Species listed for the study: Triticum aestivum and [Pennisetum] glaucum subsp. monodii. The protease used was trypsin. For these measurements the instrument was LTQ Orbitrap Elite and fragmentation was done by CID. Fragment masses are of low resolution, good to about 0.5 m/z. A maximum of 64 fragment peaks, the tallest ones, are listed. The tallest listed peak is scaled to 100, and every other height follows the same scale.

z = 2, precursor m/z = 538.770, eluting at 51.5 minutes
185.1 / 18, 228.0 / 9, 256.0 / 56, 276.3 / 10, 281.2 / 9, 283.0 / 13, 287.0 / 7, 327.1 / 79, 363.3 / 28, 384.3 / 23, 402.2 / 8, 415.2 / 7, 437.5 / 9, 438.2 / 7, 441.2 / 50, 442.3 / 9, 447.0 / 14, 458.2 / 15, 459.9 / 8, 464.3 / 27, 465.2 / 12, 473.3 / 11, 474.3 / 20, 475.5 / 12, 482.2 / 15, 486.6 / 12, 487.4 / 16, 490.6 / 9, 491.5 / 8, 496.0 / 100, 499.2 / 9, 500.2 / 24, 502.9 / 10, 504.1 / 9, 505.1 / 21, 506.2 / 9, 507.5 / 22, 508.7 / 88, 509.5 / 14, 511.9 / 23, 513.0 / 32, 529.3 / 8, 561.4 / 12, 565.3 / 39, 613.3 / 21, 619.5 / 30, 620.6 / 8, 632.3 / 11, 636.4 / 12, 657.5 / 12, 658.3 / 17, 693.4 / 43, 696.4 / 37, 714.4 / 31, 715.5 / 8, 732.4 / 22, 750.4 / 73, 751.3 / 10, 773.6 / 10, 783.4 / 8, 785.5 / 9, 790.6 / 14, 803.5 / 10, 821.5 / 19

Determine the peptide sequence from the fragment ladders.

The neutral mass of the precursor (m/z 538.770, 2+) is 1075.525 Da.

From the C-terminus, the y series, with water plus one proton (19.018) as its origin:
y2 276.3: +257.3 = a gap that fits A + W, or E + K/Q, or R + T (order open)
y3 363.3: +87.0 = S
y4 464.3: +101.0 = T
y5 565.3: +101.0 = T
y6 636.4: +71.1 = A
y7 693.4: +57.0 = G
y8 750.4: +57.0 = G
y9 821.5: +71.1 = A
Remainder from the last y ion to MH+: 255.0 = a gap that fits R + V (order open)

In the b series, reading runs from the N-terminus and begins at a proton (1.007):
b2 185.1: +184.1 = a gap that fits A + L/I, or P + S (order open)
b3 256.0: +70.9 = A
b4 327.1: +71.1 = A
b5 384.3: +57.2 = G
b6 441.2: +56.9 = G
b8 613.3: +172.1 = a gap that fits A + T, or D + G (order open)
b9 714.4: +101.1 = T
Gap from the last b ion to MH+ - H2O: 344.1 = a gap, not read here

So far the sequence reads [gap 184.1]AAGGATTS[gap 257.3], with masses in place of the unread parts.

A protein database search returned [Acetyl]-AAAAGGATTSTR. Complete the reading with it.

184.1 = [Acetyl]-AA (calculated 184.085)
257.3 = TR (calculated 257.149)
Whole peptide: calculated 1075.526 Da, measured 1075.525.

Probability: 99%
Matched peaks: 327.1 b4, 750.4 y8, 256.0 b3, 441.2 b6, 693.4 y7, 565.3 y5, 696.4 b9-H2O, 714.4 b9, 363.3 y3, 464.3 y4, 384.3 b5, 732.4 y8-H2O, 613.3 b8, 821.5 y9, 185.1 b2, 447.0 y10^2, 636.4 y6, 751.3 y8 iso1, 276.3 y2, 442.3 b6 iso1, 783.4 b10-H2O, 715.5 b9 iso1